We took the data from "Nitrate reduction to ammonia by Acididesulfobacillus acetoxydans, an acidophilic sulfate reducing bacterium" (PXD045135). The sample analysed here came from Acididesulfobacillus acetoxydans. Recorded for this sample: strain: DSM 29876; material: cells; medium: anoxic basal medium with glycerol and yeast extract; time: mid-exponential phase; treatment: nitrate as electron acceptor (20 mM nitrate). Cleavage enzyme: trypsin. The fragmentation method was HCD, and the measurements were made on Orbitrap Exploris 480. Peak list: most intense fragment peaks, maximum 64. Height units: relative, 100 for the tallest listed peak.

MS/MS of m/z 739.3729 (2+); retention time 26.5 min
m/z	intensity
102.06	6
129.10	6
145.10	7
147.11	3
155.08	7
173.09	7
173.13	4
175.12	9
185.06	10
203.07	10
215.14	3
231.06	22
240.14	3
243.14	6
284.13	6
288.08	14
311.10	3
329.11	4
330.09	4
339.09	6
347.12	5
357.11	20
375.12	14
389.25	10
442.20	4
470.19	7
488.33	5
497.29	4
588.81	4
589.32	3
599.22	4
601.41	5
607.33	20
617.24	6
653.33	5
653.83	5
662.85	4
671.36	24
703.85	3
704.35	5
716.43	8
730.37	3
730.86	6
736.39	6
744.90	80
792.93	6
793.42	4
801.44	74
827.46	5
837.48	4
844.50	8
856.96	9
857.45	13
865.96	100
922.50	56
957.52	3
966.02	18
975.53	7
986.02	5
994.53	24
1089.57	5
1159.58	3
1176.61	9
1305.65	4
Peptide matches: {"ATESNMQDLVNKK": 0.99}
Mods: none
Chemical formula: C60H104N18O23S
Precursor error: +4.7 ppm
Intensity explained: 19%
Bond coverage: 11 of 12
From protein: Large ribosomal subunit protein bL9 (rplI, A0A8S0Y1P9)
Observed mass: 1476.731 Da
Assignments:
immonium E	102.06
y1-H2O	129.10
a2	145.10
y1	147.11
b2-H2O	155.08
b2	173.09
b3-H2O	284.13
y3	389.25
y4	488.33
y10^2	588.81
y5	601.41
y11^2	653.33
y11^2+i	653.83
y12^2	703.85
y12^2+i	704.35
y6	716.43
precursor-H2O^2	730.37
precursor-NH3^2	730.86
y7-NH3	827.46
y7	844.50
y8-H2O	957.52
y8	975.53
y9	1089.57
y10-NH3	1159.58
y10	1176.61
y11	1305.65